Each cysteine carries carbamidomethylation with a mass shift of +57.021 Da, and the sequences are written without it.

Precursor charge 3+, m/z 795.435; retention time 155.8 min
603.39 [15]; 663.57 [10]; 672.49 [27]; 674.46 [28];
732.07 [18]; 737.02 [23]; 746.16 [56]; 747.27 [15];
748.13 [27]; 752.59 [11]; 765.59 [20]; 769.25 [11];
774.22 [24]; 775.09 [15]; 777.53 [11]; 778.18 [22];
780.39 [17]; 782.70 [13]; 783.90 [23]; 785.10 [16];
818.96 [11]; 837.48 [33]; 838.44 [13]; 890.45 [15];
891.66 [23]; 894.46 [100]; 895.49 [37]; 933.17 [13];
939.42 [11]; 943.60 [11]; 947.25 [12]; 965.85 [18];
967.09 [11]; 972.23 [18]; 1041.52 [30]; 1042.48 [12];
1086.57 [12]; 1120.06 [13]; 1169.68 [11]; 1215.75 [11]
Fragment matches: 603.39 -> y5, 674.46 -> y6 +A, 837.48 -> y7 +Y, 894.46 -> y8 +G, 1041.52 -> y9 +F, 1169.68 -> y10 +Q, 748.13 -> y13++ +PVE, 890.45 -> b8, 1086.57 -> b10 +PV, 1215.75 -> b11 +E, 672.49 -> b12++ +Q, 746.16 -> b13++ +F, 891.66 -> b16++ +GYA, 737.02 -> b13-H2O++, 838.44 -> y7 iso1, 895.49 -> y8 iso1, 1042.48 -> y9 iso1
Interpretation: KPLIFFGSPVEQFGYATEILK
How sure: very strong, 99%
PTMs: none | Chemical formula: C116H174N24O30 | Theoretical neutral mass: 2383.2828 Da | Bonds covered: 8 of 20

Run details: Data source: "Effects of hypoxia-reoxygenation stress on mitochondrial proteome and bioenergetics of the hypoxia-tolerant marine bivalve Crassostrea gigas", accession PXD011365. The sample was obtained from Magallana gigas. Proteolysis: trypsin. Frag. method: CID. MS2 resolution: low (0.5 m/z tolerance).